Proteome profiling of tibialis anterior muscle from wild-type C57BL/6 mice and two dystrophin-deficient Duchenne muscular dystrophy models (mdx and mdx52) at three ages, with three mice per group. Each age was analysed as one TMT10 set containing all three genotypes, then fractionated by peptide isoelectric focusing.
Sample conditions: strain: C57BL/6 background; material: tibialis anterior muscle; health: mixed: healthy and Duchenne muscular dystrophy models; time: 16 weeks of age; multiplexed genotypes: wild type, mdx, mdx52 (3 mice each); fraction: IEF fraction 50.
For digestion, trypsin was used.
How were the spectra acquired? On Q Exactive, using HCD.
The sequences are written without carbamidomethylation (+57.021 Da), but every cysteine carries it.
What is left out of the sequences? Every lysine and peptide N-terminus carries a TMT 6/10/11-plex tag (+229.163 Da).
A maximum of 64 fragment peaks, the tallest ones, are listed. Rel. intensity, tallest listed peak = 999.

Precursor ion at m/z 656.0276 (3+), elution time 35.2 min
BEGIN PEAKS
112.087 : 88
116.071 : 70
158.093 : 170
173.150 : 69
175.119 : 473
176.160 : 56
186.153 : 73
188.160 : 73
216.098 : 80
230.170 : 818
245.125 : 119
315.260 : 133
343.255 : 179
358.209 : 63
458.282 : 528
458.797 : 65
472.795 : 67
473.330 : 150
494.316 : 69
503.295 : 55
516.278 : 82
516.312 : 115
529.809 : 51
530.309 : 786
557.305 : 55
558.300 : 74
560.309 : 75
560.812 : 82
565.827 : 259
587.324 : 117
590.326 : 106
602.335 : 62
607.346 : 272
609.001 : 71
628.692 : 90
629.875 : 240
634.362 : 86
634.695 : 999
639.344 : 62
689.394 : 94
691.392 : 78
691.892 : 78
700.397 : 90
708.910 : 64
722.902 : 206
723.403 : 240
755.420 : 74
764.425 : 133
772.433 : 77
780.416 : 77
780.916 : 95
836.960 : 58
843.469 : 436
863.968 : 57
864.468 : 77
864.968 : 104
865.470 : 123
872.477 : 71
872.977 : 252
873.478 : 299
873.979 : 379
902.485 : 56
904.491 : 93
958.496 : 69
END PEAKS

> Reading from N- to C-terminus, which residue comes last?
R (arginine).

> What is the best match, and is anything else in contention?
LDEKDAM[Oxidation]VSQLSR
Estimated probability: 99%

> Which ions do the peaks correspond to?
175.119 -> y1; 503.295 -> y4; 590.326 -> y5; 689.394 -> y6; 343.255 -> b1; 458.282 -> b2; 587.324 -> b3; 472.795 -> b4(2+); 530.309 -> b5(2+); 565.827 -> b6(2+); 639.344 -> b7(2+); 158.093 -> y1-NH3; 245.125 -> y2-NH3; 358.209 -> y3-NH3; 772.433 -> y7-CH4SO; 843.469 -> y8-CH4SO; 958.496 -> y9-CH4SO; 315.260 -> a1; 634.695 -> parent-CH4SO(3+); 602.335 -> internal-DEK; 112.087 -> imm. R-NH3; 230.170 -> intact tag

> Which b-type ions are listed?
b1, b2, b3, b4, b5, b6 and b7.